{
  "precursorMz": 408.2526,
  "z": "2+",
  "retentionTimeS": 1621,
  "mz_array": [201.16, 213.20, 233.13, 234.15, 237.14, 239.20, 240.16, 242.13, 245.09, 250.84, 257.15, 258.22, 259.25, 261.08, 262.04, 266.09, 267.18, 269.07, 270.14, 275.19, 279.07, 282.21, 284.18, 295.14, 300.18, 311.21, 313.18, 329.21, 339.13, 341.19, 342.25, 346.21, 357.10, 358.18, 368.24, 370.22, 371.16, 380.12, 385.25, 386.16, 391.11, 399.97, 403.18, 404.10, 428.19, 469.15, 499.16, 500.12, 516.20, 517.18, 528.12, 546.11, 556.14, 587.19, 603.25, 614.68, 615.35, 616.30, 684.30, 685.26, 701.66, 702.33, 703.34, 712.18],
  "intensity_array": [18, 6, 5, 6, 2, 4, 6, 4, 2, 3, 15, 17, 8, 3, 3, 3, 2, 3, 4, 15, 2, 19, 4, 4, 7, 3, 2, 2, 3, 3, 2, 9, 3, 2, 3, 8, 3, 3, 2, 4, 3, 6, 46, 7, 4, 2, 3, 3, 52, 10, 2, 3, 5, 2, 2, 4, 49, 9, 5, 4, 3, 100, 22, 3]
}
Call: ISVLGAQK (99%)
Matched intensity: 71%; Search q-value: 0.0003; Source protein: Probable HTH-type transcriptional repressor ExuR (exuR, Q9JMQ1); Taxon: Bacillus subtilis; Neutral mass: 814.491 Da
Explained peaks: 201.16 b2 | 257.15 y2-H2O | 258.22 y2-NH3 | 275.19 y2 | 282.21 b3-H2O | 300.18 b3 | 329.21 y3-NH3 | 346.21 y3 | 386.16 y4-NH3 | 403.18 y4 | 404.10 y4 M+1 | 516.20 y5 | 517.18 y5 M+1 | 615.35 y6 | 616.30 y6 M+1 | 702.33 y7 | 703.34 y7 M+1

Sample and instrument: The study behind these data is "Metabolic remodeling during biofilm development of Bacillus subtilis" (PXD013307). The sample analysed here came from Bacillus subtilis subsp. subtilis NCIB 3610 = ATCC 6051 = DSM 10. Cell pellets lysed in 6 M guanidine HCl with heating, methanol precipitation, reduction/alkylation (TCEP/CAA) in urea, overnight trypsin digestion, Strata-X desalting; peptides analysed by nanoLC-MS/MS on Orbitrap instruments. Sample details: strain: NCIB 3610; material: pellicle biofilm cells; time: 28 h. Proteins were proteolysed with trypsin. Ions fragmented via HCD. Fragments were measured at unit resolution, so match them within 0.5 m/z.